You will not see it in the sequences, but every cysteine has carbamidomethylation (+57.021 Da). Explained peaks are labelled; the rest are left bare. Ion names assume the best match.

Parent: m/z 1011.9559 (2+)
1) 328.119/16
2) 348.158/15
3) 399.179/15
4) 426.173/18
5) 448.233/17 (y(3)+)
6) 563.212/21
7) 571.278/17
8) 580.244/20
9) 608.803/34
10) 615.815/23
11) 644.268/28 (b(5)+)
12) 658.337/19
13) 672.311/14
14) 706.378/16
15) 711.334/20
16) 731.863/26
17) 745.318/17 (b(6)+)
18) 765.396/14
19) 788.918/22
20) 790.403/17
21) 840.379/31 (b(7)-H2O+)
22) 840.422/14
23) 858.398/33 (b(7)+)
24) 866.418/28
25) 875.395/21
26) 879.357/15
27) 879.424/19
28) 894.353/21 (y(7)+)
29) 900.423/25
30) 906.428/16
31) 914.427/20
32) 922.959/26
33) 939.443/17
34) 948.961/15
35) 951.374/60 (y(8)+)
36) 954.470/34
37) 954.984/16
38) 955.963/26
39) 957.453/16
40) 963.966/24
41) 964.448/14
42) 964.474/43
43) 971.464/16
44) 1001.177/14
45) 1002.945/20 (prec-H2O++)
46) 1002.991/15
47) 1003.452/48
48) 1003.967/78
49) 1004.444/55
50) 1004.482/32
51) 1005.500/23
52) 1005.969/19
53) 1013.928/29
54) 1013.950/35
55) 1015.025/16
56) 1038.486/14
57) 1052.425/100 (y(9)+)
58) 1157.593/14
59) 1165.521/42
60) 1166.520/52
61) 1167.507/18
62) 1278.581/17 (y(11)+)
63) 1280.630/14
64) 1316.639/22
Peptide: WLDNDTLLTGGNDCCLR (confidence 90%)
Modifications: only the fixed ones; Formula: C83H131N25O30S2; Precursor error: +1.8 ppm; Matched intensity: 21%; Backbone bonds with an ion: 7 of 16; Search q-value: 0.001; Residues the ladder does not order: W1-D5, G11-C14, C15-R17

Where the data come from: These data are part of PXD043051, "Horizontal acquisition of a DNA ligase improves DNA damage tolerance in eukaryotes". The sample comes from Adineta vaga. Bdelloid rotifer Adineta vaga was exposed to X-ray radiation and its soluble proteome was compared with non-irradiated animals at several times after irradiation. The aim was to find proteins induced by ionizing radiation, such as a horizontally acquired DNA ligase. Experimental condition: material: whole animal soluble protein extract. The protease here was trypsin. Data were collected on timsTOF Pro.